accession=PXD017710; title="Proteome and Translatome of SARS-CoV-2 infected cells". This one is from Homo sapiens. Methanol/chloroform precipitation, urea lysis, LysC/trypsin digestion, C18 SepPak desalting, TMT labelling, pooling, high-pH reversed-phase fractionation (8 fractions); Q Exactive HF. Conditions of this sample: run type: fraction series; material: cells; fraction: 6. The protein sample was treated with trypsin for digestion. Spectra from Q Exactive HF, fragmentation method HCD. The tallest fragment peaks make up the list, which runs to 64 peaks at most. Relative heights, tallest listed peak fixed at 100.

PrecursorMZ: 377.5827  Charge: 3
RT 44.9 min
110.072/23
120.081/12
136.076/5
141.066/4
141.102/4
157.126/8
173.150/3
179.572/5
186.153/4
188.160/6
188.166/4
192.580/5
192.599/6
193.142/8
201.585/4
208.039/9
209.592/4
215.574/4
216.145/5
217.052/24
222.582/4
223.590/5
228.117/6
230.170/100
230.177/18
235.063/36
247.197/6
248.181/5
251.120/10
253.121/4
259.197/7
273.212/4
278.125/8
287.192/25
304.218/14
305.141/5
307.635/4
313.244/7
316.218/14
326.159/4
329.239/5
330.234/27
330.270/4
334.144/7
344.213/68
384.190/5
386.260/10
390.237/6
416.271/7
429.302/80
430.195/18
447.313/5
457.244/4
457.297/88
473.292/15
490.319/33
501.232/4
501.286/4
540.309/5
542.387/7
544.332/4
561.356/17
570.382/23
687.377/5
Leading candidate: [TMT6plex]-GGILANK[TMT6plex]
Certainty: fairly confident, 95%
Mods: a TMT 6/10/11-plex tag on the N-terminus and a TMT 6/10/11-plex tag on K7
Elemental formula: C45[13C]8H93N11[15N]2O13
Monoisotopic mass: 1129.7225 Da
Precursor error: +3.3 ppm
Matched intensity: 55%
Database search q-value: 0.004
Organism: Homo sapiens
Residues whose order the peaks leave open: N6-K7
Annotated peaks:
110.072/23 <none>
120.081/12 <none>
136.076/5 <none>
141.066/4 <none>
141.102/4 <none>
157.126/8 <none>
173.150/3 <none>
179.572/5 <none>
186.153/4 <none>
188.160/6 <none>
188.166/4 <none>
192.580/5 <none>
192.599/6 <none>
193.142/8 <none>
201.585/4 <none>
208.039/9 <none>
209.592/4 <none>
215.574/4 <none>
216.145/5 <none>
217.052/24 <none>
222.582/4 <none>
223.590/5 <none>
228.117/6 <none>
230.170/100 <tag ion>
230.177/18 <none>
235.063/36 <none>
247.197/6 <none>
248.181/5 <none>
251.120/10 <none>
253.121/4 <none>
259.197/7 <a1>
273.212/4 <none>
278.125/8 <none>
287.192/25 <b1>
304.218/14 <none>
305.141/5 <none>
307.635/4 <none>
313.244/7 <none>
316.218/14 <a2>
326.159/4 <none>
329.239/5 <none>
330.234/27 <none>
330.270/4 <none>
334.144/7 <none>
344.213/68 <b2>
384.190/5 <none>
386.260/10 <none>
390.237/6 <none>
416.271/7 <none>
429.302/80 <a3>
430.195/18 <none>
447.313/5 <none>
457.244/4 <none>
457.297/88 <b3>
473.292/15 <y2-NH3>
490.319/33 <y2>
501.232/4 <none>
501.286/4 <none>
540.309/5 <none>
542.387/7 <a4>
544.332/4 <y3-NH3>
561.356/17 <y3>
570.382/23 <b4>
687.377/5 <none>